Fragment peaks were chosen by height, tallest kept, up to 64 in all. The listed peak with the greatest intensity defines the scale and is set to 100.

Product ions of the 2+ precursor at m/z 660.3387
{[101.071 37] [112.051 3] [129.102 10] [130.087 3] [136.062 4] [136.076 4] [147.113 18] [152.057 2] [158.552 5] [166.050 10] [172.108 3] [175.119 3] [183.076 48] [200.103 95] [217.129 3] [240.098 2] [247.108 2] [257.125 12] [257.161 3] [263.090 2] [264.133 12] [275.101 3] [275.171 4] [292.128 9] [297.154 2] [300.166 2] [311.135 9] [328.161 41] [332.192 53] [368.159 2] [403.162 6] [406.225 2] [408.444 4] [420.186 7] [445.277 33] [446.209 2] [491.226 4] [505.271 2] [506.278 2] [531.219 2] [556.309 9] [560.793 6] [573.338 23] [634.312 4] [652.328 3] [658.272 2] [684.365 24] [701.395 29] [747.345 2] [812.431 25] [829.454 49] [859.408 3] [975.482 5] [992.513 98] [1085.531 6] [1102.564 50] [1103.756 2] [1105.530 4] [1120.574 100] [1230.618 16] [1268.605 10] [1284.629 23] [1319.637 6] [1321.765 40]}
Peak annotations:
y1 +K	147.113
y2 +Q	275.171
y3 +G	332.192
y4 +L	445.277
y5 +Q	573.338
y6 +Q	701.395
y7 +Q	829.454
y8 +Y	992.513
y9 +Q	1120.574
y9 2+	560.793
b2 +AQ	200.103
b3 +Q	328.161
b4 +Y	491.226
b6 +QQ	747.345
y1-H2O	129.102
y1-NH3	130.087
y2-H2O	257.161
y5-NH3	556.309
y6-NH3	684.365
y7-NH3	812.431
y8-NH3	975.482
b2-NH3	183.076
b3-NH3	311.135
a2	172.108
a3	300.166
int QQ	257.125
int QY-CO	264.133
int QY	292.128
int QQY	420.186
imm. Q	101.071
imm. Y	136.076
ID: AQQYQQQLGQK
Confidence in the match: high
Chemical formula: C56H90N18O19; Calculated monoisotopic mass: 1318.6630 Da; Explained intensity: 77%; Bonds covered: 9 of 10; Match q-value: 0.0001; Protein match: Endolytic peptidoglycan transglycosylase RlpA (rlpA, Q8XBQ1); Protein positions: 304-314; Measured neutral mass: 1318.663 Da

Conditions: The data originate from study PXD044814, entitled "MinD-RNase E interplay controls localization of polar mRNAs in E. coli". Sample source (organism): Escherichia coli. Experimental condition: strain: chi1488 (minicell-producing); material: minicells (cell poles); extract: anti-GFP pull-down of MS2-GFP-bound RNA, on-bead tryptic digest. The digestion used trypsin. Instrument of acquisition: Q Exactive Plus. Charge deconvolution was applied to those fragments whose charge was readable.